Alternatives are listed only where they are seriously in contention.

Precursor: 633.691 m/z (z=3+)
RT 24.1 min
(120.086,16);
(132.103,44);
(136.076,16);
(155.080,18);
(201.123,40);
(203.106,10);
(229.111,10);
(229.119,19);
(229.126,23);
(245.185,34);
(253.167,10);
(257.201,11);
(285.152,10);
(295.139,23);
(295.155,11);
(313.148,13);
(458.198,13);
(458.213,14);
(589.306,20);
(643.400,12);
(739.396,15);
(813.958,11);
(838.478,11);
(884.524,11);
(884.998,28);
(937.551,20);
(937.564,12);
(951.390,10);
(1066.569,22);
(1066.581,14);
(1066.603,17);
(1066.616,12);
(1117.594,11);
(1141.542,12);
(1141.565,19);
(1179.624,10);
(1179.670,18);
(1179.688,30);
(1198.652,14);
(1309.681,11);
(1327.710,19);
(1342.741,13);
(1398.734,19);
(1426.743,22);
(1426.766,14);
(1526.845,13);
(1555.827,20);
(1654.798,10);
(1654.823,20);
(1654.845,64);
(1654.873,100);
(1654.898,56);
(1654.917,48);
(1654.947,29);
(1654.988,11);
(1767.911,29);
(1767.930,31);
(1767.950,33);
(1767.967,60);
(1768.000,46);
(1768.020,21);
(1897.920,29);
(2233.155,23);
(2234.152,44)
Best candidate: GPGTYIPRKEVEVVEII
Estimated confidence: secure
Other possibilities: none
PTMs: none; Molecular formula: C87H143N21O26; Calculated monoisotopic mass: 1898.0513 Da; Explained intensity: 27%; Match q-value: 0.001; Species: Homo sapiens; Observed mass: 1898.051 Da; Order not fixed by the main ion series: G1-P2, G3-T4, Y5-I6, P7-V11, V14-E15
Ion assignments: y1 at 132.103, Y immonium at 136.076, b2 at 155.080, y2 at 245.185, b4-H2O at 295.139, b4 at 313.148, b5-H2O at 458.198, b6 at 589.306, b11 at 1198.652, b12-H2O at 1309.681, b12 at 1327.710, b13 at 1426.766, b15 at 1654.873, b16 at 1767.967

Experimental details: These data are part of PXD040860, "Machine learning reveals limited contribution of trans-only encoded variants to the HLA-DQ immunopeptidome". The origin of the sample is Homo sapiens. Sample details: run type: fraction series; strain: IHW09072; material: HLA-homozygous B lymphoblastoid cells; medium: RPMI with 15% fetal bovine serum and sodium pyruvate; extract: HLA-DQ-bound peptides (SPVL3 antibody affinity eluate); fraction: RP-HPLC fraction 23. Enzyme field: none; sample not digested. Spectrometer: TripleTOF 5600.